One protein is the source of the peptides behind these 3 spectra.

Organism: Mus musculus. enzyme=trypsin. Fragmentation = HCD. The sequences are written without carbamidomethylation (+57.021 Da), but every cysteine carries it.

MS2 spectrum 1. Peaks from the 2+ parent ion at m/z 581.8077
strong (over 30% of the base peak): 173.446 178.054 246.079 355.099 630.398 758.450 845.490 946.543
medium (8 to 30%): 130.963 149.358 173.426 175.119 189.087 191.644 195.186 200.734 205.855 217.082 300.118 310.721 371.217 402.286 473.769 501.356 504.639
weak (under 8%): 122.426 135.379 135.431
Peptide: DTTSQEVVKR - secure
Fragment assignments: 845.490 is y(7)+, 630.398 is y(5)+, 758.450 is y(6)+, 946.543 is y(8)+, 473.769 is y(8)++, 189.087 is a(2)+, 300.118 is b(3)-H2O+, 175.119 is y(1)+, 217.082 is b(2)+, 402.286 is y(3)+, 501.356 is y(4)+, 371.217 is y(6)-NH3++

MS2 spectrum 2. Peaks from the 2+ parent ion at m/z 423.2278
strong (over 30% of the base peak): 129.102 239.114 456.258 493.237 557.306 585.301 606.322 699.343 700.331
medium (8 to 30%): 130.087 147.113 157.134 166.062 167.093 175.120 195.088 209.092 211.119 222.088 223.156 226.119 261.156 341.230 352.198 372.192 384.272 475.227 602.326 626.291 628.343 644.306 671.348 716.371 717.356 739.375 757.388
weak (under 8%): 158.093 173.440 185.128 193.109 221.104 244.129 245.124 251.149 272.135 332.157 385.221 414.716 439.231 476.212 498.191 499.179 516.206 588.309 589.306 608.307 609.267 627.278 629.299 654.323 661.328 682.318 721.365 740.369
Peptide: ALRDENK - secure
Fragment assignments: 129.102 is y(1)-H2O+, 557.306 is a(5)+, 585.301 is b(5)+, 456.258 is b(4)+, 699.343 is b(6)+, 157.134 is a(2)+, 130.087 is y(1)-NH3+, 147.113 is y(1)+, 372.192 is y(3)-H2O+, 671.348 is a(6)+, 261.156 is y(2)+, 341.230 is b(3)+, 644.306 is y(5)-NH3+, 757.388 is y(6)-NH3+, 185.128 is b(2)+, 661.328 is y(5)+, 244.129 is y(2)-NH3+, 385.221 is internal LRD, 414.716 is prec-NH3++, 439.231 is b(4)-NH3+, 682.318 is b(6)-NH3+

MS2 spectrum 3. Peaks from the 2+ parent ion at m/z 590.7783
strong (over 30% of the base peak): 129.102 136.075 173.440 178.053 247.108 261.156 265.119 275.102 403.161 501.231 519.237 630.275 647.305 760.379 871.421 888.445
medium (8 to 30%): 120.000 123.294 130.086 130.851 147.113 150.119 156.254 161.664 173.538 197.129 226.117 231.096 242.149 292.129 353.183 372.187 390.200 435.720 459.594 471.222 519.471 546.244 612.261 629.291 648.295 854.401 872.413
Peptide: EYQLQEENK - secure
Fragment assignments: 265.119 is a(2)+, 403.161 is b(3)-H2O+, 760.379 is y(6)+, 261.156 is y(2)+, 630.275 is y(5)-NH3+, 647.305 is y(5)+, 519.237 is y(4)+, 129.102 is y(1)-H2O+, 275.102 is b(2)-H2O+, 136.075 is imm. Y, 871.421 is y(7)-NH3+, 501.231 is y(4)-H2O+, 888.445 is y(7)+, 435.720 is y(7)-H2O++, 372.187 is y(3)-H2O+, 390.200 is y(3)+, 292.129 is internal YQ, 629.291 is y(5)-H2O+, 147.113 is y(1)+, 242.149 is internal QL, 130.086 is y(1)-NH3+

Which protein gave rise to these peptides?
Protein chibby homolog 2 (Cby2, Q32MG2).

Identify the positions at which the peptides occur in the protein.
EYQLQEENK (164-172), ALRDENK (180-186), DTTSQEVVKR (220-229).

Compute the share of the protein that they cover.
Of 446 residues, they cover 26 (6%).